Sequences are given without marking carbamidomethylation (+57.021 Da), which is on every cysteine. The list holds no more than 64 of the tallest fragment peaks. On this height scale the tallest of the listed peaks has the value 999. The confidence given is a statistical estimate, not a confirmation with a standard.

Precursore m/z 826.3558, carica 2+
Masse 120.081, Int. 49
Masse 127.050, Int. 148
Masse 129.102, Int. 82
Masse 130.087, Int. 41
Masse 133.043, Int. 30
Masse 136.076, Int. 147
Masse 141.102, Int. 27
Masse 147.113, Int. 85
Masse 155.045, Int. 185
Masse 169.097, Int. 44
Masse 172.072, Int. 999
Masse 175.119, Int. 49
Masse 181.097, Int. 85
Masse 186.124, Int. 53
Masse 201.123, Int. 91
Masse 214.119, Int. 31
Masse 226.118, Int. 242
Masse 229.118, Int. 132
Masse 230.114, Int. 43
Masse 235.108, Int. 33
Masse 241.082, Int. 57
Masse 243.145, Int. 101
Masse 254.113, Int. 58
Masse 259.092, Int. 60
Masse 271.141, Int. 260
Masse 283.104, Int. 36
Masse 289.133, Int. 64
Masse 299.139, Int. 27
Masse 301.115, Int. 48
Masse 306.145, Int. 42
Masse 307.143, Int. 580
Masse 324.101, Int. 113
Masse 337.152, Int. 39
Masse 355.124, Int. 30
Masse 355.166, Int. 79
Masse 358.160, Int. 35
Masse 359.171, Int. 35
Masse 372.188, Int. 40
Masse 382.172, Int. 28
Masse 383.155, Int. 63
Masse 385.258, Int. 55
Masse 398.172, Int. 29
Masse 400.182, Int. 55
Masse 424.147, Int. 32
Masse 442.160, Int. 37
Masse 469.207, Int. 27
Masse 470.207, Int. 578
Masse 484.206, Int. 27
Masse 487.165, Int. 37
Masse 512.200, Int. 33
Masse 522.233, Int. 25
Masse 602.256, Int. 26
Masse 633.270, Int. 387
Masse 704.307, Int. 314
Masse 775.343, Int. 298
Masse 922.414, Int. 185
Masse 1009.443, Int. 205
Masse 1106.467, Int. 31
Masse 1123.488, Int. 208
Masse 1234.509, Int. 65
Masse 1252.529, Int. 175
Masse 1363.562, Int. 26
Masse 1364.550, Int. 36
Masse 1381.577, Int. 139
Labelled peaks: imm F = 120.081; y1-H2O = 129.102; y1-NH3 = 130.087; imm C(cam) = 133.043; imm Y = 136.076; y1 = 147.113; b2-NH3 = 155.045; b2 = 172.072; NV-CO internal = 186.124; VE-CO internal = 201.123; NV internal = 214.119; VE internal = 229.118; SF internal = 235.108; EE-H2O internal = 241.082; a3 = 243.145; b3-NH3 = 254.113; EE internal = 259.092; b3 = 271.141; y2-H2O = 289.133; SFA internal = 306.145; y2 = 307.143; YC internal = 324.101; VEE internal = 358.160; a4 = 372.188; b4-H2O = 382.172; b4-NH3 = 383.155; AYY internal = 398.172; b4 = 400.182; AAYY internal = 469.207; y3 = 470.207; YYC internal = 487.165; b5-NH3 = 512.200; y4 = 633.270; y5 = 704.307; y6 = 775.343; y7 = 922.414; y8 = 1009.443; y9-NH3 = 1106.467; y9 = 1123.488; y10-H2O = 1234.509; y10 = 1252.529; y11-H2O = 1363.562; y11-NH3 = 1364.550; y11 = 1381.577
Likeliest peptide: GNVEENSFAAYYCK (confidence 99%)
Calculated mass: 1650.6984 Da | Precursor mass error: -0.8 ppm | Bond coverage: 12 of 13 | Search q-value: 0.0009 | Specificity: one end was not made by the enzyme

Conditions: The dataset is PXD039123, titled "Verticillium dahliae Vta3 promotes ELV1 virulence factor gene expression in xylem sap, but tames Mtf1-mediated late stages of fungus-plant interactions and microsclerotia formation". Species: Verticillium dahliae JR2. The study examines how the transcription factor Vta3 of the tomato wilt fungus Verticillium dahliae controls virulence genes and the regulator Mtf1. For proteomics, GFP-Trap pull-downs from the wild type, a free-GFP strain and a Vta3-GFP strain tested whether Mtf1 co-purifies with Vta3. Experimental condition: strain: JR2; material: mycelium; medium: potato dextrose medium; time: 5 days growth; extract: GFP-Trap pull-down eluate. The proteins were cleaved with trypsin. Spectra were acquired on Q Exactive HF. Note that fragments of known charge are reported as if singly charged.